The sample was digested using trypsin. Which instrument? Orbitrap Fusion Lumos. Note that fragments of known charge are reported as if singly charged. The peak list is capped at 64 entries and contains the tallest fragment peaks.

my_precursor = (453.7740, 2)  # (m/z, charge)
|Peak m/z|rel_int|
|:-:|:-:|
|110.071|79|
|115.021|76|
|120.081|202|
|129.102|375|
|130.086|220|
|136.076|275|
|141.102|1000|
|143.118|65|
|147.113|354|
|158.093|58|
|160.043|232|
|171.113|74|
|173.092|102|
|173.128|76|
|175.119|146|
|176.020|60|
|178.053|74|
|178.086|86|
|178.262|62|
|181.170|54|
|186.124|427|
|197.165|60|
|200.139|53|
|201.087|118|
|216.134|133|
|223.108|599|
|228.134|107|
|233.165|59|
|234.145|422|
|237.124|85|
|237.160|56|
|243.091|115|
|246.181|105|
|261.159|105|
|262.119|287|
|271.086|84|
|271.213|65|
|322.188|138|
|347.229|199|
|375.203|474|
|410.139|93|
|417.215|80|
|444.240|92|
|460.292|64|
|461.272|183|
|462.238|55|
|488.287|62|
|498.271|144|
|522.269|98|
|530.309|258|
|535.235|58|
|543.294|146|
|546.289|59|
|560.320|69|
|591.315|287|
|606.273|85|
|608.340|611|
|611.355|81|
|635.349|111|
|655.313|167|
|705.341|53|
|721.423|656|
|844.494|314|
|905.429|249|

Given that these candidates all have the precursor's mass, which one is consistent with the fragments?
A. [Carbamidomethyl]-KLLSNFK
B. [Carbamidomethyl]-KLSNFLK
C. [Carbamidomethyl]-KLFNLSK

It is C, [Carbamidomethyl]-KLFNLSK.

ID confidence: very likely
Peak identities: F immonium (120.081), y1-18 (129.102), y1-17 (130.086), y1 (147.113), b1 (186.124), y2-18 (216.134), y2 (234.145), a2 (271.213), y3 (347.229), int(LFN) (375.203), y4 (461.272), int(FNLS) (462.238), int(LFNL) (488.287), b4-17 (543.294), b4 (560.320), y5-17 (591.315), y5 (608.340), y6 (721.423)